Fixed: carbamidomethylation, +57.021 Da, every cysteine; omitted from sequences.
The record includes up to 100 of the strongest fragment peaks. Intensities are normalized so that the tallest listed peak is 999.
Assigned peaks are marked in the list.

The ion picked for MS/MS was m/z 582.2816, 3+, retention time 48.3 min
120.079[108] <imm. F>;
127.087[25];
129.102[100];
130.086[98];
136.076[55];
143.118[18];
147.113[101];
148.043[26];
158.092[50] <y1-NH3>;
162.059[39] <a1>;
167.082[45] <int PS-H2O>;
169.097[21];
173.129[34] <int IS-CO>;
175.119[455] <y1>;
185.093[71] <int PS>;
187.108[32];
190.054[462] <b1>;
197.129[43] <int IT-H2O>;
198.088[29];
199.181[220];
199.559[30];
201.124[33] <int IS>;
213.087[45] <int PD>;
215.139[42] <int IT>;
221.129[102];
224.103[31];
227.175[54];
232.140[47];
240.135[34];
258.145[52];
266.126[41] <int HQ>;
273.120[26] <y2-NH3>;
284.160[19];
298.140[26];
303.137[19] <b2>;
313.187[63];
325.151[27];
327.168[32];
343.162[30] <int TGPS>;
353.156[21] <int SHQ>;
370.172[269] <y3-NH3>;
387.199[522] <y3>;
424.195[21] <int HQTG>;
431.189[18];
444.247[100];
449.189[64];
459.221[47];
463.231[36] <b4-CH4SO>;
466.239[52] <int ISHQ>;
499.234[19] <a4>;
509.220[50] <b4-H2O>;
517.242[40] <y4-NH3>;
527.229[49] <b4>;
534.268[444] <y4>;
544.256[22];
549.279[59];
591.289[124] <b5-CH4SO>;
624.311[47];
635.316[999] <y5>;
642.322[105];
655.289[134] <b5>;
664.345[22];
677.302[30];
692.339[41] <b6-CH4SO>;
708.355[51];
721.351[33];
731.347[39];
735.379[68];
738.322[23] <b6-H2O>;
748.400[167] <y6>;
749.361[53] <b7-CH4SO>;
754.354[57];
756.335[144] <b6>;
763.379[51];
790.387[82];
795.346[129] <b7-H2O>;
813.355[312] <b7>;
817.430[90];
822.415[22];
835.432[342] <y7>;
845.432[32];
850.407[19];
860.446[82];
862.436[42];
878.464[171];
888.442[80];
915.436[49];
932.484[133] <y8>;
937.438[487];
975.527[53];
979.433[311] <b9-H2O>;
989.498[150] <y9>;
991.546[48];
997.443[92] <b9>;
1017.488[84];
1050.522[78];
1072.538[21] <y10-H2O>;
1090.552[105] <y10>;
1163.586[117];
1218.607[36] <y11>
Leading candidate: (+42.01)-M(+15.99)ISHQTGPSITFPDR, 99%
Modified residues: acetylation on the N-terminus and oxidation on M1; Calculated monoisotopic mass: 1743.8250 Da; Intensity explained: 64%; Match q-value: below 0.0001; Observed mass: 1743.823 Da
Further peaks fit a co-eluting peptide: ILSDAFINDR [z=2] - b2 227.175, y5 664.345, y6 735.379, y7 850.407, y8 937.438, y9 1050.522

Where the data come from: Sampled organism(s): Schistosoma mansoni. Recorded for this sample: material: esophageal fragment; time: adult, 45 days after mouse infection. The proteins were cleaved with trypsin.